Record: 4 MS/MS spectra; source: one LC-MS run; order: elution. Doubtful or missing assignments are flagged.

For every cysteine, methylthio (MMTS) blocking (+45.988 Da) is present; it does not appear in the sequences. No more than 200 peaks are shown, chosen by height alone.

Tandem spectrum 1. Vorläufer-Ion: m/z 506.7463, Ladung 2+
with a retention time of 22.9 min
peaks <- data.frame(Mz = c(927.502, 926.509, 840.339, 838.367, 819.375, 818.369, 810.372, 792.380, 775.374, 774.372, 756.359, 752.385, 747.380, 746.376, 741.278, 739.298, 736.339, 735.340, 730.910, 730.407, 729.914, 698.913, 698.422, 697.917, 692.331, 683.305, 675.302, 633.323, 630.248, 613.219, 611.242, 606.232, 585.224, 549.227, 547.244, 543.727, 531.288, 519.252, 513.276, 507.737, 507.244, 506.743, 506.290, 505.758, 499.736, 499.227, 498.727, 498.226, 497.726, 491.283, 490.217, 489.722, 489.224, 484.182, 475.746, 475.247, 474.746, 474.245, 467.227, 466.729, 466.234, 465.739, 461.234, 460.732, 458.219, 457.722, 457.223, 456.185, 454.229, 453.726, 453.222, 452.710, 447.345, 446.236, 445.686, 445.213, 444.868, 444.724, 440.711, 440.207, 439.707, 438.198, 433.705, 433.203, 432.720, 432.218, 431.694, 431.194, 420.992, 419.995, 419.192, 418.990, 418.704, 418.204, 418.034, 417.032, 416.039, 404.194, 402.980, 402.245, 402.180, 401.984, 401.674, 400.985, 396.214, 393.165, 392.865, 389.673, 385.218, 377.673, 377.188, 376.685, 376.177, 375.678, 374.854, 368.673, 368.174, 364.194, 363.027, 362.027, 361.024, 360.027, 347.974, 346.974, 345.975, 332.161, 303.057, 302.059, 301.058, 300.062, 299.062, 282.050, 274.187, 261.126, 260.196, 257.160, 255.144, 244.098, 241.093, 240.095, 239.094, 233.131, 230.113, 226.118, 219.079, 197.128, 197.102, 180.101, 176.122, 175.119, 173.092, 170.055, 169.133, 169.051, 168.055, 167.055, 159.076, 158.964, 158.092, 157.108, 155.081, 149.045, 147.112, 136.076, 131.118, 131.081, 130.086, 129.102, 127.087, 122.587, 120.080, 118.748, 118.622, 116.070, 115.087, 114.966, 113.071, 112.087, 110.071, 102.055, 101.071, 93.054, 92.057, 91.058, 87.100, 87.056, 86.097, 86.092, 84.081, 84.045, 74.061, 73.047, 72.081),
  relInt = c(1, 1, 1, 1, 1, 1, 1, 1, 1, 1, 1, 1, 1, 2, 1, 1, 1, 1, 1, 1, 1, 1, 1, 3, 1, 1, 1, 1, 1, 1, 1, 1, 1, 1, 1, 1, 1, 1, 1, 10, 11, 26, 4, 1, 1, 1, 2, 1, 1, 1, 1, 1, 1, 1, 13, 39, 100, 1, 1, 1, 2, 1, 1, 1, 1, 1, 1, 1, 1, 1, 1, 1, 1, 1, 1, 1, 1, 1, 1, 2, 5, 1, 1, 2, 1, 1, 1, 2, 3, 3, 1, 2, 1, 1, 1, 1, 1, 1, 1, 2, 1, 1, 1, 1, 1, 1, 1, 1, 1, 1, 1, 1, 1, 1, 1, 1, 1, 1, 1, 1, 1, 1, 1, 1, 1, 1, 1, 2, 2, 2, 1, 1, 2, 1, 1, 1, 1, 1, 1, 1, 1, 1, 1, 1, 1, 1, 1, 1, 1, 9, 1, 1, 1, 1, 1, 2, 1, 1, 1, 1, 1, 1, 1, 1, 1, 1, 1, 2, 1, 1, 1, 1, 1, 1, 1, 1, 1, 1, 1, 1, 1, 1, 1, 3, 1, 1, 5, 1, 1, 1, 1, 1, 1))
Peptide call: LM[+15.9949]AQEQVR plus a sodium ion in place of a proton (+21.982 Da), site not determined
ID confidence: 0.30
Peak assignments: 474.746 parent-CH4SO++; 475.247 parent-CH4SO++ iso1; 506.743 parent++; 475.746 parent-CH4SO++ iso2; 507.244 parent++ iso1; 175.119 y1; 86.097 imm L/I; 402.245 y3; 274.187 y2; 774.372 b7-CH4SO; 112.087 imm R-NH3; 376.685 y6++; 197.128 b2-CH4SO; 735.340 y6-NH3; 72.081 imm V; 158.092 y1-NH3; 385.218 y3-NH3; 84.045 imm Q-NH3; 775.374 b7-CH4SO iso1; 261.126 b2; 233.131 a2; 101.071 imm Q; 157.108 y1-H2O; 377.188 y6++ iso1; 838.367 b7; 368.174 y6-NH3++; 87.100 imm L/I iso1; 611.242 b5; 332.161 b3; 739.298 b6; 736.339 y6-NH3 iso1; 368.673 y6-NH3++ iso1; 176.122 y1 iso1; 257.160 y2-NH3

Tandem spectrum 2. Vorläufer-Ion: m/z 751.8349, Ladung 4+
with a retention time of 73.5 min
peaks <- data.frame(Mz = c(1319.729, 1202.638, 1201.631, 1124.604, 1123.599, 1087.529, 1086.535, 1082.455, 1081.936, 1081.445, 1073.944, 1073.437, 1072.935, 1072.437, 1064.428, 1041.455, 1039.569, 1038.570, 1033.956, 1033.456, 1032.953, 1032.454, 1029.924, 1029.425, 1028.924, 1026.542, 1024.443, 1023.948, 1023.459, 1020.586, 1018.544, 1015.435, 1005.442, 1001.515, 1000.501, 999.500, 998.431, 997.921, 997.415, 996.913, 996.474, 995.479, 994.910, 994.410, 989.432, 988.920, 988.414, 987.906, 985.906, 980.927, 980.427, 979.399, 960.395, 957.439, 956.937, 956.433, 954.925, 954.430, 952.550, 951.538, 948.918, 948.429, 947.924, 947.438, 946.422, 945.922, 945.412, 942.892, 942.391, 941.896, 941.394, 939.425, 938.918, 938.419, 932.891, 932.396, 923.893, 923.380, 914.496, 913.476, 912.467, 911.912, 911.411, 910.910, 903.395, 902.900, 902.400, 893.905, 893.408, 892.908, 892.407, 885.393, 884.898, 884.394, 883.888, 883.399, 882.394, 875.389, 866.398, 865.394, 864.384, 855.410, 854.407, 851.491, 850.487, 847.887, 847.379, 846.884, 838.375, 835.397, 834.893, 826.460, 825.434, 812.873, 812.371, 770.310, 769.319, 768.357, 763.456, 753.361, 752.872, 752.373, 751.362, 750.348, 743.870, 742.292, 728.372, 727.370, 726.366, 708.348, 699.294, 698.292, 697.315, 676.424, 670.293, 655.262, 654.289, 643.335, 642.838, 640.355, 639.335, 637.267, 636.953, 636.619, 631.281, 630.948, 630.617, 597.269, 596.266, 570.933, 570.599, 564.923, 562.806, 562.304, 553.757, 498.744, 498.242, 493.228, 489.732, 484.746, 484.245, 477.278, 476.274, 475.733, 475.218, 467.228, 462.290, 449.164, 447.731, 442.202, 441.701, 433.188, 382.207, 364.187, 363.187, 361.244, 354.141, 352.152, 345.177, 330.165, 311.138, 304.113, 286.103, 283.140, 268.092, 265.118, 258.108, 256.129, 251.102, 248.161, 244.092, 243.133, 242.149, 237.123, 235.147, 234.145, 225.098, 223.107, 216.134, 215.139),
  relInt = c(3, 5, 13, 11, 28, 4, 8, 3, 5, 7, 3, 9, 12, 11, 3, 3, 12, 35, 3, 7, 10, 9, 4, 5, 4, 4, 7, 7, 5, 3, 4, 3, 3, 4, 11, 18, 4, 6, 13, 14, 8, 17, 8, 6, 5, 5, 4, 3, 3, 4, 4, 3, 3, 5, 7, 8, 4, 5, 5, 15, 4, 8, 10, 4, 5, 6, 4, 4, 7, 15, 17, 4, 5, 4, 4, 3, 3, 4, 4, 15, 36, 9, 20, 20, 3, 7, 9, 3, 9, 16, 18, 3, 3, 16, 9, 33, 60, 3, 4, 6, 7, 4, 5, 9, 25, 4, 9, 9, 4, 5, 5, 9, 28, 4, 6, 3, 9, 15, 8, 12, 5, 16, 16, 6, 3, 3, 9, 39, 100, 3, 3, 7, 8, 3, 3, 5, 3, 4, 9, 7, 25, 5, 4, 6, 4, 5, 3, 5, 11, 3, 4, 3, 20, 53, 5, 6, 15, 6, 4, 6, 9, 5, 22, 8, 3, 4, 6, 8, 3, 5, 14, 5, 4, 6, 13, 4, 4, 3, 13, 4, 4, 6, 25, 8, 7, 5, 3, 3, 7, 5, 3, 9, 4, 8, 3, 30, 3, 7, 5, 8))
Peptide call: IESHETANLQDDRNS[+79.9663]QSSSVSYLESK
ID confidence: 0.98
Calculated monoisotopic mass: 3003.3095 Da
Precursor error: +0.3 ppm
Peak assignments: 726.366 y6; 882.394 b8; 727.370 y6 iso1; 912.467 y8; 883.399 b8 iso1; 234.145 y2; 825.434 y7; 639.335 y5; 476.274 y4; 911.411 b16-H3PO4++ iso1; 910.910 b16-H3PO4++; 999.500 y9; 995.479 b9; 941.394 y16++; 884.394 y15++ iso1; 941.896 y16++ iso1; 498.242 b9++; 913.476 y8 iso1; 768.357 b7; 996.913 y17-NH3++; 441.701 b8++; 363.187 y3; 997.415 y17-NH3++ iso1; 345.177 y3-H2O; 596.266 b5; 1000.501 y9 iso1; 911.912 b16-H3PO4++ iso2; 243.133 b2; 847.379 b15-H3PO4++ iso1; 883.888 y15++; 846.884 b15-H3PO4++; 728.372 y6 iso2; 1086.535 y10; 956.433 y17-H3PO4++; 994.910 b17-NH3++; 996.474 b9 iso1; 697.315 b6; 215.139 a2; 956.937 y17-H3PO4++ iso1; 251.102 int SY; 942.391 y16++ iso2; 223.107 int SY-CO; 698.292 b18+++; 1081.445 b19-H2O++; 864.384 b8-H2O; 994.410 b17-H2O++; 493.228 int SYLE; 997.921 y17-NH3++ iso2; 498.744 b9++ iso1; 812.371 b14++; 364.187 int SYL; 865.394 b8-H2O iso1; 553.757 b10-NH3++; 835.397 y15-H3PO4++ iso1; 442.202 b8++ iso1; 954.430 b17-H3PO4++; 216.134 y2-H2O; 477.278 y4 iso1; 957.439 y17-H3PO4++ iso2; 597.269 b5 iso1; 834.893 y15-H3PO4++; 433.188 b8-NH3++; 242.149 int LQ; 354.141 int ESH; 812.873 b14++ iso1; 998.431 y17-NH3++ iso3; 1087.529 y10 iso1; 467.228 b4; 954.925 b17-H3PO4++ iso1; 330.165 b3; 932.891 y16-NH3++; 847.887 b15-H3PO4++ iso2; 942.892 y16++ iso3; 866.398 b8-H2O iso2; 489.732 b9-NH3++; 244.092 int QD; 884.898 y15++ iso2; 225.098 int SH; 447.731 y8-H2O++; 885.393 y15++ iso3; 235.147 y2 iso1; 1041.455 b19-H3PO4++; 932.396 y16-H2O++

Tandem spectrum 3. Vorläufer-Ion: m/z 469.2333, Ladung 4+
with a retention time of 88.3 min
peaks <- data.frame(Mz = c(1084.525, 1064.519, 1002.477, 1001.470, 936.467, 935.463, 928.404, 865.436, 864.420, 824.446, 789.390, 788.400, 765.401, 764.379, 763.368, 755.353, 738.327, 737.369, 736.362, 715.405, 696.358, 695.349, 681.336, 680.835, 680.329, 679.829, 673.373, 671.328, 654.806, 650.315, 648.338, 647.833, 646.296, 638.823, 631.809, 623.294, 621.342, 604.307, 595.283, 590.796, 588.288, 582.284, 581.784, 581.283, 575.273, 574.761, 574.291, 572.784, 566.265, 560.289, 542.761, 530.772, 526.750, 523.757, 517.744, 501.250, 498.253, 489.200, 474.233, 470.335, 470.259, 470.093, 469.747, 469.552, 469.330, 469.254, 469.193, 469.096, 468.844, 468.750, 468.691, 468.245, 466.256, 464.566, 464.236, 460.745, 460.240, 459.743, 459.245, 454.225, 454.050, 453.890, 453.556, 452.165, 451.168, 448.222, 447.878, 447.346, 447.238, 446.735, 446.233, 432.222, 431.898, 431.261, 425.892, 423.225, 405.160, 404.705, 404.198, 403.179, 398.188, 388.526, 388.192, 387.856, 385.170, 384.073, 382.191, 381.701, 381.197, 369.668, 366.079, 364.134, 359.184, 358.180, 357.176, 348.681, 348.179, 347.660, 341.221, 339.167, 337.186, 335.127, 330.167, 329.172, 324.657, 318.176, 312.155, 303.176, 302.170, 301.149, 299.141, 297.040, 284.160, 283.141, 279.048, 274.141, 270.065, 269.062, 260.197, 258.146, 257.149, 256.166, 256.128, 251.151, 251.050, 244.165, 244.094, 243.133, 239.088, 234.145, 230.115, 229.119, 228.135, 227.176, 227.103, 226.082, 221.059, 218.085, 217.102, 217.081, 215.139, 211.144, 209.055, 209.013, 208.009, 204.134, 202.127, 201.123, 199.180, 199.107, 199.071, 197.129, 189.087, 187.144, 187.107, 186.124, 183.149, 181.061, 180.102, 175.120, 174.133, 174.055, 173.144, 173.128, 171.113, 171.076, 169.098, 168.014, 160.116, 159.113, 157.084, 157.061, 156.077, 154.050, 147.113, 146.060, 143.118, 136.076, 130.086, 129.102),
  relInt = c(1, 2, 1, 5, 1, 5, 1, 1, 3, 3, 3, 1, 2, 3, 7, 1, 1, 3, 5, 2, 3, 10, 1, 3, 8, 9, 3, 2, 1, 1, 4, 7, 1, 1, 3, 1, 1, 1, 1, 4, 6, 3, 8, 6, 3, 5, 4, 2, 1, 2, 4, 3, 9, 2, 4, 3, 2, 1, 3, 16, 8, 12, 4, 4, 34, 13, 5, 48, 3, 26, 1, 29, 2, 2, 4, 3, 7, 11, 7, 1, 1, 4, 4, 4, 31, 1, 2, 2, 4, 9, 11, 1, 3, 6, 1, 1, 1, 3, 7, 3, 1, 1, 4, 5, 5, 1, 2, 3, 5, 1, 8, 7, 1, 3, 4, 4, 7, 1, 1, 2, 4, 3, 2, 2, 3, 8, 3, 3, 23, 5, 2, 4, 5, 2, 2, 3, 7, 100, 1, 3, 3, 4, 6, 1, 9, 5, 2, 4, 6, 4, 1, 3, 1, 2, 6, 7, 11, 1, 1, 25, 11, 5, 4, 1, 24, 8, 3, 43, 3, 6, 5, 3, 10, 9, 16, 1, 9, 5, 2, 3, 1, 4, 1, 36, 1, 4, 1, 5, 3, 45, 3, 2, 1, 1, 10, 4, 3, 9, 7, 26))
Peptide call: SVSELPIM[+15.9949]HQDW[+3.9949]LNGK
ID confidence: 0.85
Calculated monoisotopic mass: 1872.9040 Da
Precursor error: +0.1 ppm
Peak assignments: 159.113 a2; 129.102 y1-H2O; 187.107 b2; 147.113 y1; 679.829 y11++; 318.176 y3; 204.134 y2; 680.329 y11++ iso1; 130.086 y1-NH3; 647.833 y11-CH4SO++; 256.128 b3-H2O; 431.261 y4; 574.761 y9++; 385.170 b4-H2O; 736.362 y6; 1001.470 y8; 301.149 y3-NH3; 453.556 y11+++; 453.890 y11+++ iso1; 542.761 y9-CH4SO++; 648.338 y11-CH4SO++ iso1; 160.116 a2 iso1; 864.420 y7; 274.141 b3; 403.179 b4; 737.369 y6 iso1; 680.835 y11++ iso2; 498.253 b5-H2O; 1002.477 y8 iso1; 681.336 y11++ iso3; 169.098 b2-H2O; 186.124 y2-H2O; 454.225 y11+++ iso2; 604.307 y5-NH3

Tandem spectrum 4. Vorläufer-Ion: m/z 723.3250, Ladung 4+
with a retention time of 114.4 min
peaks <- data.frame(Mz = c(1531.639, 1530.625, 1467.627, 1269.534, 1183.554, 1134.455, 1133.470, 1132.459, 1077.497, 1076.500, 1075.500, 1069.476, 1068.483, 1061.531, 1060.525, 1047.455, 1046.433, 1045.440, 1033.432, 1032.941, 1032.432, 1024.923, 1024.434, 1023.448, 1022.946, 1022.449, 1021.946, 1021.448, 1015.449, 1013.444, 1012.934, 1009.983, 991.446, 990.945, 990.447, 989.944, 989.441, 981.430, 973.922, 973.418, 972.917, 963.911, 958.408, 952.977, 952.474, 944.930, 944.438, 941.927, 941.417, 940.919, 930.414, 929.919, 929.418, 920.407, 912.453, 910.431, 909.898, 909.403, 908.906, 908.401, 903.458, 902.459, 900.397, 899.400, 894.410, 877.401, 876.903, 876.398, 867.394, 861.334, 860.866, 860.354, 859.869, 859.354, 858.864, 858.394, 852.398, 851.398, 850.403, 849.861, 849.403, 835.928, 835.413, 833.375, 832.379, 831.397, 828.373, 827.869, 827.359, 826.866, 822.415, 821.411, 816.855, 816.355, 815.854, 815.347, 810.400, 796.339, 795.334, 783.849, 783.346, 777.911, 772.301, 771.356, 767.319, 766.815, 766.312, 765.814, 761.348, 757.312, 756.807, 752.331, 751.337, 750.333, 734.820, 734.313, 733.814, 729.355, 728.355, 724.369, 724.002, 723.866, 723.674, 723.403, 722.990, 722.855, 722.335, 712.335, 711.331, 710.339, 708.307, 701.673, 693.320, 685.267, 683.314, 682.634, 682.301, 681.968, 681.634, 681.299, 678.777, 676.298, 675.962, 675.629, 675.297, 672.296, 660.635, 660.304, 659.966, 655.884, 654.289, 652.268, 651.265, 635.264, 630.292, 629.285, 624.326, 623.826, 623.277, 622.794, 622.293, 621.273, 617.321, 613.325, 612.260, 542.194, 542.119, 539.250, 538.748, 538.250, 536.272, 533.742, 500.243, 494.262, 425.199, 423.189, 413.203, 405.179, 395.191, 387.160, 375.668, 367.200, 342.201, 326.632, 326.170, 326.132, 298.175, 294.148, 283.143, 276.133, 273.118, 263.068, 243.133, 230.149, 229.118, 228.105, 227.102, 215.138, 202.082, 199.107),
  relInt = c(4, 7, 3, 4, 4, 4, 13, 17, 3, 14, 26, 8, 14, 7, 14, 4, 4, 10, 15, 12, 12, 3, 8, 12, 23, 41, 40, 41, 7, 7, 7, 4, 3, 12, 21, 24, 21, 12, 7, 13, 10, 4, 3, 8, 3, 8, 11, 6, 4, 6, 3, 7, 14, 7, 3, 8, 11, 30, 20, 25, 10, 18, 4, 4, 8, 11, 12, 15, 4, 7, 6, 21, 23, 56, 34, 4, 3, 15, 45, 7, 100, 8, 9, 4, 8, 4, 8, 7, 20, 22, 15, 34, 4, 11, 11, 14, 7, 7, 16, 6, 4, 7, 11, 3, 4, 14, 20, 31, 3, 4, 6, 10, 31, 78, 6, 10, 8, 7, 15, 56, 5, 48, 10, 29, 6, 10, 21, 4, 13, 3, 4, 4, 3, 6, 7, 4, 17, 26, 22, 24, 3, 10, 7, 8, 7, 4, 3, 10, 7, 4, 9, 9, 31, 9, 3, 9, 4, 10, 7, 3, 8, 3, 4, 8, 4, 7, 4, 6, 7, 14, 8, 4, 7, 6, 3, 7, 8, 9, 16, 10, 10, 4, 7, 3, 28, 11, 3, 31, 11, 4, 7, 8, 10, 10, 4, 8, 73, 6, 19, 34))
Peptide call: NSGQIEVVPEVSVSSSHSSVSSCLEM[+15.9949]K and a sodium ion in place of a proton (+21.982 Da), position not fixed by the fragments
ID confidence: 0.90
Peak assignments: 849.403 b8; 750.333 b7; 227.102 int PE; 850.403 b8 iso1; 1022.449 y19++ iso2; 1021.448 y19++; 1021.946 y19++ iso1; 821.411 a8; 199.107 int PE-CO; 858.864 y16++; 765.814 y14++; 294.148 y2; 651.265 b6; 751.337 b7 iso1; 909.403 y17++ iso2; 326.170 int VPE; 1075.500 b10; 681.968 y19+++ iso2; 908.401 y17++; 989.944 y19-CH4SO++ iso1; 681.299 y19+++; 1022.946 y19++ iso3; 826.866 y16-CH4SO++; 681.634 y19+++ iso1; 989.441 y19-CH4SO++; 990.447 y19-CH4SO++ iso2; 908.906 y17++ iso1; 766.312 y14++ iso1; 202.082 b2; 1132.459 y10; 682.301 y19+++ iso3; 795.334 y7-CH4SO; 876.398 y17-CH4SO++; 822.415 a8 iso1; 766.815 y14++ iso2; 815.347 y15++; 929.418 b9-NH3; 1076.500 b10 iso1; 973.418 y18++ iso1; 1133.470 y10 iso1; 981.430 y9-CH4SO; 990.945 y19-CH4SO++ iso3; 876.903 y17-CH4SO++ iso1; 772.301 y6; 816.355 y15++ iso2; 877.401 y17-CH4SO++ iso2; 909.898 y17++ iso3; 815.854 y15++ iso1; 972.917 y18++; 243.133 int LE; 1045.440 y9; 734.313 y14-CH4SO++ iso1; 230.149 y2-CH4SO; 387.160 b4; 635.264 y11++; 405.179 y3-H2O; 652.268 b6 iso1; 413.203 int PEVS; 733.814 y14-CH4SO++; 832.379 b8-NH3; 536.272 y4; 228.105 int PE iso1; 973.922 y18++ iso2; 623.277 a6; 423.189 y3; 500.243 b5; 849.861 y16-H2O++; 1012.934 y19-NH3++; 273.118 int SGQ; 796.339 y7-CH4SO iso1; 1013.444 y19-NH3++ iso1; 1530.625 y14; 756.807 y14-H2O++; 783.849 y15-CH4SO++ iso1; 940.919 y18-CH4SO++; 734.820 y14-CH4SO++ iso2; 215.138 int LE-CO; 685.267 y5; 941.927 y18-CH4SO++ iso2; 229.118 int EV; 1269.534 y11; 831.397 b8-H2O; 833.375 b8-NH3 iso1; 1531.639 y14 iso1; 941.417 y18-CH4SO++ iso1; 783.346 y15-CH4SO++; 708.307 y6-CH4SO; 757.312 y14-H2O++ iso1; 899.400 y17-H2O++; 963.911 y18-H2O++; 816.855 y15++ iso3; 767.319 y14++ iso3; 958.408 y8; 1077.497 b10 iso2; 930.414 b9-NH3 iso1; 621.273 y5-CH4SO; 678.777 y12++

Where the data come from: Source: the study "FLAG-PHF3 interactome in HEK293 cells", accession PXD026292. The origin of the sample is Homo sapiens. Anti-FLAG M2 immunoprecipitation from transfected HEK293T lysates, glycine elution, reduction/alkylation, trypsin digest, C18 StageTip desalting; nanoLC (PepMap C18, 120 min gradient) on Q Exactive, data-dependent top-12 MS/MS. Sample details: strain: HEK293T; material: cells (anti-FLAG immunoprecipitate); time: 48 h after transfection. The protease used was trypsin. Instrument and fragmentation method: Q Exactive, HCD.